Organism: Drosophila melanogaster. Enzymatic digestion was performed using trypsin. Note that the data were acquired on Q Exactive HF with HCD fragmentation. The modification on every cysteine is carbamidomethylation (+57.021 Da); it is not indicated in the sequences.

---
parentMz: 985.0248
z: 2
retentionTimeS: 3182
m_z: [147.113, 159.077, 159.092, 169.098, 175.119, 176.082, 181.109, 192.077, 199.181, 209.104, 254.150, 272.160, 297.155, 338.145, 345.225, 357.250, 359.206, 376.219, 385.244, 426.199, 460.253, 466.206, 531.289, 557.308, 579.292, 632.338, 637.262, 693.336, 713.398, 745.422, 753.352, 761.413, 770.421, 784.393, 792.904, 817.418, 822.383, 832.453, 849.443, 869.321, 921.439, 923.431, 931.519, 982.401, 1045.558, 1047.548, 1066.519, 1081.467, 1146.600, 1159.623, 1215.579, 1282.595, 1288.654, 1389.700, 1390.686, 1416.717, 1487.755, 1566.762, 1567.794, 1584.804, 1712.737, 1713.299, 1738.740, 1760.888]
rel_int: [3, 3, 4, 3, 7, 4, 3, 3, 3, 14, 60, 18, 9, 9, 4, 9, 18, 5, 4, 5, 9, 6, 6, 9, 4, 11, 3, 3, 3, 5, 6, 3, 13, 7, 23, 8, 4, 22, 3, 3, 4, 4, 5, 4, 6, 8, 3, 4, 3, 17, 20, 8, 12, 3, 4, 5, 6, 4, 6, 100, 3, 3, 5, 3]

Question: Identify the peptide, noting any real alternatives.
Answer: ASLIPAQENNVSLTATPSR
Chance of being right: 0.99

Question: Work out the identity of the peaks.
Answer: 175.119 [y1] | 359.206 [y3] | 460.253 [y4] | 531.289 [y5] | 632.338 [y6] | 745.422 [y7] | 832.453 [y8] | 931.519 [y9] | 1045.558 [y10] | 1159.623 [y11] | 1288.654 [y12] | 1416.717 [y13] | 1487.755 [y14] | 1584.804 [y15] | 792.904 [y15^2] | 849.443 [y16^2] | 159.077 [b2] | 272.160 [b3] | 385.244 [b4] | 1567.794 [y15-NH3] | 784.393 [y15-NH3^2] | 254.150 [b3-H2O] | 357.250 [a4] | 169.098 [int PA] | 297.155 [int PAQ] | 426.199 [int PAQE]

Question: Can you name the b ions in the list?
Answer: b2, b3 and b4.

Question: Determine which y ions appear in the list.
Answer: y1, y3, y4, y5, y6, y7, y8, y9, y10, y11, y12, y13, y14, y15 and y16.